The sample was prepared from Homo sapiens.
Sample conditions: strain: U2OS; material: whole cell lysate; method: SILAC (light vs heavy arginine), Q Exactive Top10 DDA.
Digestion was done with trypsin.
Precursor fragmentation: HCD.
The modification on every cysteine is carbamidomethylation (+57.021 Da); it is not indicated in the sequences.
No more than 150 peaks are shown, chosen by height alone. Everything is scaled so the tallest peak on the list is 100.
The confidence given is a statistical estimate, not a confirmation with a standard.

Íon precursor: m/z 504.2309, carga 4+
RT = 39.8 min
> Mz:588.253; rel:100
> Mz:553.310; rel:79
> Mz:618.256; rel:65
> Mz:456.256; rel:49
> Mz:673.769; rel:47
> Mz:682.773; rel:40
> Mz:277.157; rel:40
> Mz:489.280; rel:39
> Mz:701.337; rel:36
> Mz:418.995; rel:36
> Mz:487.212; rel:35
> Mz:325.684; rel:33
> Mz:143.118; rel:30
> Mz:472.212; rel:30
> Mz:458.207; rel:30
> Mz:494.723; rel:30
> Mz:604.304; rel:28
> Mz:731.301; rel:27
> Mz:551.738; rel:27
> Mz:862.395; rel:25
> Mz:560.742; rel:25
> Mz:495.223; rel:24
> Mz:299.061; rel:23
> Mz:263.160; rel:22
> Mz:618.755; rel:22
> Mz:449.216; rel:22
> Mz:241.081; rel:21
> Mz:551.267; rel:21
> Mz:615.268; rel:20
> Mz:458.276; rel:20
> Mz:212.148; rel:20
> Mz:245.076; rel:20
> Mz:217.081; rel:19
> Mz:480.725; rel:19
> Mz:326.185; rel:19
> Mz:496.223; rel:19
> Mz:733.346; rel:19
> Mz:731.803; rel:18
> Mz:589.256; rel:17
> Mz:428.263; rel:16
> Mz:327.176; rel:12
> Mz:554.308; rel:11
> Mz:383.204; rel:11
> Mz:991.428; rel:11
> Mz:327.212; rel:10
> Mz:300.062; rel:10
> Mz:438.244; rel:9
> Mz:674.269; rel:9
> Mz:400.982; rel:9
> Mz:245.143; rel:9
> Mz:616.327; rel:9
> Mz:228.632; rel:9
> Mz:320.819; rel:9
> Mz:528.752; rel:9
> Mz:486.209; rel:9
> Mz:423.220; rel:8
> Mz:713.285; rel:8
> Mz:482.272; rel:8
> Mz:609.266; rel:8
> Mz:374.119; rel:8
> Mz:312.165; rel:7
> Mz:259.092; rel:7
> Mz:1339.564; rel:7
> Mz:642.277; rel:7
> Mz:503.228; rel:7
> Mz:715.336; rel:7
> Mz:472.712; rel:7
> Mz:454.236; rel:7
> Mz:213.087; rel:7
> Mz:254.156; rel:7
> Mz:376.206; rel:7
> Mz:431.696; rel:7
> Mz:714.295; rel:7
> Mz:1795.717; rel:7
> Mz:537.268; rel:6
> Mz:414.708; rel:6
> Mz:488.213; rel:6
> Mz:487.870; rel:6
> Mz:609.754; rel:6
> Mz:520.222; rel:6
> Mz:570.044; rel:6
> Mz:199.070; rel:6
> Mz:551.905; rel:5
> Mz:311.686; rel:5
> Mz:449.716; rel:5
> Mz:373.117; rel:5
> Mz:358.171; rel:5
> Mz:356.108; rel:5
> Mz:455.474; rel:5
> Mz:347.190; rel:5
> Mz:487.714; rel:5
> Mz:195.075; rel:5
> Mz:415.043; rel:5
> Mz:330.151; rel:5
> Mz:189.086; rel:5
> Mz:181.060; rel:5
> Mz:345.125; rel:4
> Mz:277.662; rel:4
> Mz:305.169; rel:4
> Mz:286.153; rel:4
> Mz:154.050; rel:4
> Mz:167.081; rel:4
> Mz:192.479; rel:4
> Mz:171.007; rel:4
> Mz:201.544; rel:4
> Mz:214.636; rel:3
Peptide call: AVREPPEDEEEEDGREK
Confidence: 0.99
Precursor mass error: +1.1 ppm | Explained intensity: 55% | Species: Homo sapiens | Order taken from the database: A1-V2, G14-K17
Marked peaks: 489.28 is y4, 245.14 is y4++, 604.30 is y5, 733.35 is y6, 862.40 is y7, 431.70 is y7++, 991.43 is y8, 560.74 is y9++, 618.26 is y10++, 682.77 is y11++, 731.30 is y12++, 487.87 is y12+++, 520.22 is y13+++, 615.27 is y15+++, 327.21 is b3, 456.26 is b4, 228.63 is b4++, 553.31 is b5, 277.16 is b5++, 325.68 is b6++, 715.34 is y6-H2O, 358.17 is y6-H2O++, 487.21 is y8-H2O++, 551.74 is y9-H2O++, 673.77 is y11-H2O++, 438.24 is b4-H2O, 143.12 is a2, 428.26 is a4, 217.08 is internal ED-CO, 241.08 is internal EE-H2O, 245.08 is internal ED, 259.09 is internal EE, 286.15 is internal RE, 356.11 is internal EDE-H2O, 374.12 is internal EDE, 383.20 is internal REP, 482.27 is internal VREP, 277.66 is b5++ 13C, 326.19 is b6++ 13C, 487.71 is y8-H2O++ 13C, 554.31 is b5 13C, 618.76 is y10++ 13C, 674.27 is y11-H2O++ 13C, 731.80 is y12++ 13C